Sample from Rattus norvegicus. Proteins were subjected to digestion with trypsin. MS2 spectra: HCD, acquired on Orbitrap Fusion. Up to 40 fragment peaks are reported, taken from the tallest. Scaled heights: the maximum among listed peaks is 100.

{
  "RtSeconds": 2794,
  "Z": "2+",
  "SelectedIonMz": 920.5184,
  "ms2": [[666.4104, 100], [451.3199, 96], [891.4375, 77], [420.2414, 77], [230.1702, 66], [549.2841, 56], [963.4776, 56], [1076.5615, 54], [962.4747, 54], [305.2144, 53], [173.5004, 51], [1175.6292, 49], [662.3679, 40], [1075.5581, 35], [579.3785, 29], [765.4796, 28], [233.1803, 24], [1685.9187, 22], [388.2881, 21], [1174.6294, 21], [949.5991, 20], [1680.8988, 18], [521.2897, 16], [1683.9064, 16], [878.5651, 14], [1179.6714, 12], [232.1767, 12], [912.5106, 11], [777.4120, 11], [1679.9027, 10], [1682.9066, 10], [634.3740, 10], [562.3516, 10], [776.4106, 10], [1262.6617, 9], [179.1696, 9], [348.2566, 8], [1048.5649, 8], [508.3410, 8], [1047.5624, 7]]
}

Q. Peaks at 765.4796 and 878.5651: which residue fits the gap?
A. With a residue mass of 113.0841, leucine or isoleucine (L/I) matches the gap of 113.0855.

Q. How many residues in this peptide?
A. 11 residues.

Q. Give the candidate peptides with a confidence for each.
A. [+304.2071]-DEINDALVSQK[+304.2071]
Match probability: 99%

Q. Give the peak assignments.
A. 305.2144 whole tag; 420.2414 b1; 451.3199 y1; 521.2897 a2; 549.2841 b2; 562.3516 y2-NH3; 579.3785 y2; 634.3740 a3; 662.3679 b3; 666.4104 y3; 765.4796 y4; 776.4106 b4; 878.5651 y5; 891.4375 b5; 949.5991 y6; 962.4747 b6; 963.4776 b6 isotope; 1047.5624 a7; 1048.5649 a7 isotope; 1075.5581 b7; 1174.6294 b8

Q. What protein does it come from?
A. Serine/threonine-protein kinase MARK1 (Mark1, O08678), residues 347 to 357.

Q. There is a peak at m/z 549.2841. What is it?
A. m/z 549.2841 = b2; the first 2 residues (DE), charge 1+.